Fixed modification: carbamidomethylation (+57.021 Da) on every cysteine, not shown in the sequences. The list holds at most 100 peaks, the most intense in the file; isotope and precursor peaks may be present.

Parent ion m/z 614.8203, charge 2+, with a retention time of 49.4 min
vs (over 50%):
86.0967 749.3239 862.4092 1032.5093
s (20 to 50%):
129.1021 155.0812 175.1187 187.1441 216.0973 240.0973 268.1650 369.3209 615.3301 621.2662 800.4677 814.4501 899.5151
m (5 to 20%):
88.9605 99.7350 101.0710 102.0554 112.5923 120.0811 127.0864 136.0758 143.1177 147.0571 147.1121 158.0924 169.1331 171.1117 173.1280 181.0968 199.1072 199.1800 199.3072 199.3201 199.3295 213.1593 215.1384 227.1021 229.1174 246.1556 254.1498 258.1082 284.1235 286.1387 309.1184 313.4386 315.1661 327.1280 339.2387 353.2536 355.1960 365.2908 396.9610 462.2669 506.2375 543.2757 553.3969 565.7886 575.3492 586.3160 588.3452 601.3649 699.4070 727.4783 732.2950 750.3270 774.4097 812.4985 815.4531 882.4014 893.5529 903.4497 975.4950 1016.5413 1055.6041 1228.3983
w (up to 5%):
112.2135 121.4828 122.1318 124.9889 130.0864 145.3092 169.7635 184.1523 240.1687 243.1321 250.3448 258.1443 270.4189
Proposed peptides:
1. VPGLLQDEMAR (99%)
PTMs: none
Calculated monoisotopic mass: 1227.6282 Da
Precursor mass error: -1.7 ppm
Matched intensity: 39%
Measured neutral mass: 1227.626 Da
Order taken from the database: V1-P2, E8-M9
Assignments:
175.1187: y1
246.1556: y2
506.2375: y4
621.2662: y5
749.3239: y6
862.4092: y7
975.4950: y8
1032.5093: y9
254.1498: b3
158.0924: y1-17
732.2950: y6-17
169.1331: a2
268.1650: int(PGL)
86.0967: L/I immonium
101.0710: Q immonium
102.0554: E immonium
750.3270: y6 M+1
Further peaks fit a co-eluting peptide: VLIEADNSLVR (2+, m/z 614.85): b2 213.1593, y5 588.3452, y7 774.4097, y8 903.4497, y9 1016.5413

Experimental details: The biological material was derived from Schistosoma mansoni. Sample details: material: esophageal fragment of adult worm; time: adult, 45 days after mouse infection. Protein cleavage by trypsin. Run on Q Exactive HF.